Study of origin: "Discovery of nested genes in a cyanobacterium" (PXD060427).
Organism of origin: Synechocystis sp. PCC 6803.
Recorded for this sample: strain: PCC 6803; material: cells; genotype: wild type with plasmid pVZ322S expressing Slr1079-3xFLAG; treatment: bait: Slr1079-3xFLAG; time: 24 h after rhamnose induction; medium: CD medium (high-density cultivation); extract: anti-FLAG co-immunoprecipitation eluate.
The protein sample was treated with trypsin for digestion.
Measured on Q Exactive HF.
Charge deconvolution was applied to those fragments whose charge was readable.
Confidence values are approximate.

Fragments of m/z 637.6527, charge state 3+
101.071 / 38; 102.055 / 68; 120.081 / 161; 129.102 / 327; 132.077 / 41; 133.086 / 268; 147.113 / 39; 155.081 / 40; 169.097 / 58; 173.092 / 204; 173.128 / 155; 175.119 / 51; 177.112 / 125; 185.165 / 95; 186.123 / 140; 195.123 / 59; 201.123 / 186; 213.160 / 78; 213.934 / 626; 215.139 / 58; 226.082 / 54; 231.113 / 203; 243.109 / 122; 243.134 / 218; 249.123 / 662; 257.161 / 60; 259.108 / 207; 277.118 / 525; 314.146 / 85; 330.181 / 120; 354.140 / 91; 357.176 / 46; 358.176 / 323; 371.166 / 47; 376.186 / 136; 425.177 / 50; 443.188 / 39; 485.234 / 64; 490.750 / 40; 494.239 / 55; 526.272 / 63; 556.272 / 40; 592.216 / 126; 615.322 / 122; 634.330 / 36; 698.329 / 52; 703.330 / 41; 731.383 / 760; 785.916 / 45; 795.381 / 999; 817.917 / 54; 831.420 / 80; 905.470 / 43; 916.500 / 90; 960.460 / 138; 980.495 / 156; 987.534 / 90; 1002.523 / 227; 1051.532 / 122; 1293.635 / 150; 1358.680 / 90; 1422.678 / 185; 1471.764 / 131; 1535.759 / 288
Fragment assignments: 175.119 [y1]; 494.239 [y4]; 698.329 [y6]; 795.381 [y7]; 980.495 [y9]; 490.750 [y9++]; 1051.532 [y10]; 526.272 [y10++]; 1293.635 [y12]; 1422.678 [y13]; 1535.759 [y14]; 817.917 [y15++]; 277.118 [b2]; 376.186 [b3]; 634.330 [y6-CH4SO]; 731.383 [y7-CH4SO]; 905.470 [y8-H2O]; 916.500 [y9-CH4SO]; 987.534 [y10-CH4SO]; 1358.680 [y13-CH4SO]; 703.330 [y13-NH3++]; 1471.764 [y14-CH4SO]; 785.916 [y15-CH4SO++]; 259.108 [b2-H2O]; 358.176 [b3-H2O]; 102.055 [a1]; 249.123 [a2]; 155.081 [int(PG)]; 173.092 [int(TA)]; 185.165 [int(VL-CO)]; 186.123 [int(GK)]; 213.160 [int(VL)]; 215.139 [int(LE-CO)]; 243.109 [int(NQ)]; 243.134 [int(LE)]; 257.161 [int(AGK)]; 314.146 [int(NQA)]; 357.176 [int(LEN)]; 371.166 [int(NQAG)]; 443.188 [int(ENQA)]; 485.234 [int(LENQ)]; 101.071 [imm. Q]; 120.081 [imm. F]
Possible sequences:
1. EFVLENQAGKPGFTAM(ox)R	99%
Modifications: oxidation on M16
Calculated mass: 1909.9356 Da
Share of listed intensity explained: 69%
Bond coverage: 10 of 16
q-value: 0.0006
Protein match: Ketol-acid reductoisomerase (NADP(+)) (ilvC, P29107)
Protein positions: 290-306
Protein's organism: Synechocystis sp.
Measured neutral mass: 1909.936 Da